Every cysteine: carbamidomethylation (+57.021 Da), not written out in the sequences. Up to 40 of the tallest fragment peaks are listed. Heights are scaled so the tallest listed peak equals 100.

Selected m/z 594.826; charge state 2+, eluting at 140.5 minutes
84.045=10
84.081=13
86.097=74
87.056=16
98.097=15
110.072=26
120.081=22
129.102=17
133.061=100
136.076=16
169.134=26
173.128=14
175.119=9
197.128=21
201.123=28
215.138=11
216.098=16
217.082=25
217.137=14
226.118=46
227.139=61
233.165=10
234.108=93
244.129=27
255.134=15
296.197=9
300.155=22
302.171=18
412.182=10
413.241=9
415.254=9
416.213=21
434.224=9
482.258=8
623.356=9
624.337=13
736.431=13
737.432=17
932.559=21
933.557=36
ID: GSVVDALISLTN
Confidence: 90%
Modifications: none; Elemental formula: C51H89N13O19; Monoisotopic mass: 1187.6398 Da; Cleavages seen: 4 of 11; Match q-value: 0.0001; Taxon: Nematostella vectensis; Precursor neutral mass: 1187.637 Da; Order not shown by the fragments: G1-V3, V4-I8, S9-L10
Marked peaks:
imm L/I 86.097
imm N 87.056
y(1) 133.061
internal-IS-CO 173.128
internal-LT-H2O 197.128
internal-IS 201.123
internal-LT 215.138
y(2)-H2O 216.098
y(2)-NH3 217.082
b(3)-H2O 226.118
y(2) 234.108
b(3) 244.129
internal-DAL 300.155
internal-SLT 302.171
internal-DALI 413.241
internal-ISLT 415.254
y(4)-H2O 416.213
y(4) 434.224
b(7)-H2O 624.337
b(8)-H2O 737.432

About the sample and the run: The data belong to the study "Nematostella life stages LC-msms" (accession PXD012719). The sample under study is from Nematostella vectensis. The protease here was trypsin. Recorded with HCD fragmentation (instrument: Q Exactive).